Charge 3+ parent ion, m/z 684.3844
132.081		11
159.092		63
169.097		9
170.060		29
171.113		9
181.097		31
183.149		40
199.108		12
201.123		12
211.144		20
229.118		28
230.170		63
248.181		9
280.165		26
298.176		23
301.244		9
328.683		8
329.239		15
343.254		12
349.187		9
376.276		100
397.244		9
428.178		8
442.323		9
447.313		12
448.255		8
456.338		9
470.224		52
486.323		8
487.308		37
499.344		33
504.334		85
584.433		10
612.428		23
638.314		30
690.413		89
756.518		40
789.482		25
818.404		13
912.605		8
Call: LDVPISGDPAPTVVWQK(+229.16) - 0.90
PTMs: a TMT 6/10/11-plex tag on K17; Theoretical neutral mass: 2050.1302 Da; Precursor error: +0.6 ppm; From protein: Myosin-binding protein C, cardiac-type (Mybpc3, O70468); Protein's organism: Mus musculus
What each peak is:
376.276 → y1
504.334 → y2
690.413 → y3
789.482 → y4
229.118 → b2
486.323 → y2-H2O
487.308 → y2-NH3
201.123 → a2
169.097 → internal PA
171.113 → internal PT-CO
181.097 → internal PT-H2O
183.149 → internal PI-CO
199.108 → internal PT
211.144 → internal PI
280.165 → internal PIS-H2O
298.176 → internal PIS
397.244 → internal VPIS
470.224 → internal PISGD
159.092 → Imm-W
230.170 → intact tag

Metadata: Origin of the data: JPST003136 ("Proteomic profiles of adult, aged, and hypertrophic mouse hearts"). The sample is from Mus musculus. Conditions of this sample: strain: C57BL/6J; material: heart left ventricle. Cleavage enzyme: trypsin. The peptide ions were fragmented by HCD; the mass spectrometer was Q Exactive.